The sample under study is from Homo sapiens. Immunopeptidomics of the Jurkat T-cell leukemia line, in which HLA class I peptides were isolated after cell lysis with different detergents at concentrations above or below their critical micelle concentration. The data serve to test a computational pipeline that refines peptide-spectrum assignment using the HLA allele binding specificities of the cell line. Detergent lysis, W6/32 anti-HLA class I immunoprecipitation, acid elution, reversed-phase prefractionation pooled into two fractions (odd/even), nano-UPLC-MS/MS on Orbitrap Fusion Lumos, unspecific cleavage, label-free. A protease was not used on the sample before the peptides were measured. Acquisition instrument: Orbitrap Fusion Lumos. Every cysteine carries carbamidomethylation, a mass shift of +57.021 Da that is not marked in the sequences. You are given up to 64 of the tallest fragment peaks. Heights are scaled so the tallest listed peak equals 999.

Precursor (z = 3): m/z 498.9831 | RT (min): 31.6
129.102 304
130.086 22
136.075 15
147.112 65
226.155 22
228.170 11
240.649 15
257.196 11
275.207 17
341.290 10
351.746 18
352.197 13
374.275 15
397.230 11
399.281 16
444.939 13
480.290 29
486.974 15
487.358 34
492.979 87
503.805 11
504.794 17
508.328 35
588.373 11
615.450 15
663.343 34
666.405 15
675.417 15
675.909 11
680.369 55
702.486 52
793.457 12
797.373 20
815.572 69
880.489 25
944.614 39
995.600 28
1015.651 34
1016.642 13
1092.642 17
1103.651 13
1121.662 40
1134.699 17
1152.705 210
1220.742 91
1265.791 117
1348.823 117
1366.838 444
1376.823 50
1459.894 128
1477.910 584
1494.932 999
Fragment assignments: y1+ +K at 147.112, y2+ +K at 275.207, y3+ +V at 374.275, y4+ +L at 487.358, y5+ +K at 615.450, y6+ +S at 702.486, y6++ at 351.746, y7+ +L at 815.572, y8+ +E at 944.614, y9+ +A at 1015.651, y9++ at 508.328, y10+ +H at 1152.705, y11+ +I at 1265.791, y12+ +T at 1366.838, b4+ at 480.290, b4++ at 240.649, b6+ +AE at 680.369, b7+ +L at 793.457, b7++ at 397.230, b8+ +S at 880.489, b9++ +K at 504.794, b10+ +L at 1121.662, b11+ +V at 1220.742, b12+ +K at 1348.823, y1-H2O+ at 129.102, y1-NH3+ at 130.086, y2-H2O+ at 257.196, y7-H2O++ at 399.281, y10-H2O+ at 1134.699, y12-NH3++ at 675.417, b6-NH3+ at 663.343, b10-H2O+ at 1103.651, b12-NH3++ at 666.405, p-H2O+++ at 492.979, p+ at 1494.932, internal VK at 228.170, internal TIH at 352.197
Proposed peptides:
  KTIHAELSKLVKK | secure
Modifications: none
Chemical formula: C68H123N19O18
Precursor error: -1.3 ppm
Bonds covered: 12 of 12
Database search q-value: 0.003
Protein's organism: Homo sapiens